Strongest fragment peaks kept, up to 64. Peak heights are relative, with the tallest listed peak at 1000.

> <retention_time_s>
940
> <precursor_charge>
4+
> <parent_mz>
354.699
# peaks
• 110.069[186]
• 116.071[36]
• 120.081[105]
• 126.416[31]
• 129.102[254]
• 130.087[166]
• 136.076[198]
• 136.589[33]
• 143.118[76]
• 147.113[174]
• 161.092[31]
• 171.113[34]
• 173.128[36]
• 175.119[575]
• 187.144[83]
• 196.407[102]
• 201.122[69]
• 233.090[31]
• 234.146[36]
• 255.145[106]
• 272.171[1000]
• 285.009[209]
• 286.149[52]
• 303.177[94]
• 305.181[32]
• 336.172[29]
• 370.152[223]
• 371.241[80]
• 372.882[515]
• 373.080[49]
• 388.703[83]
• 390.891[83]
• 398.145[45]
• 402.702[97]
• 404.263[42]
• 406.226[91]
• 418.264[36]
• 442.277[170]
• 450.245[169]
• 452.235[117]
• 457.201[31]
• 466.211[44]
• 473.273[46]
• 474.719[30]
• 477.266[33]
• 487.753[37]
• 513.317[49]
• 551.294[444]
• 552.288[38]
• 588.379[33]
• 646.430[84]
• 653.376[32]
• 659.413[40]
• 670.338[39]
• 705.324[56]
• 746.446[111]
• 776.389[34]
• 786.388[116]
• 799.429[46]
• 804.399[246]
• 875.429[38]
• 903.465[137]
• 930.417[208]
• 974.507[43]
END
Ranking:
1. LTHHDTVVAAVPR (almost certain, 99%)
Modified residues: none | Monoisotopic mass: 1414.7681 Da | Intensity explained: 44% | Protein: Protein phosphatase PP2A regulatory subunit B (SMACR_04241, A0A8S8ZUE0) | Protein positions: 168-180 | Measured neutral mass: 1414.767 Da | Stretches of unproven order: L1-T6
Fragment ions: y2 (272.17); y1 (175.12); b7 (804.40); Imm-H (110.07); y4 (442.28); b8 (903.47); b8++ (452.24); b7-H2O (786.39); y2-NH3 (255.15); b7++ (402.70); a2 (187.14); y3 (371.24); int VA-CO (143.12); int TV (201.12); b6 (705.32); y5 (513.32); b9 (974.51); b9++ (487.75); int TV-CO (173.13); int VA (171.11); y2++ (136.59)

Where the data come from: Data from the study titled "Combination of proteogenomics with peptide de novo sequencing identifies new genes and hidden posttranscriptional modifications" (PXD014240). Sample organism: Sordaria macrospora. Protease: trypsin.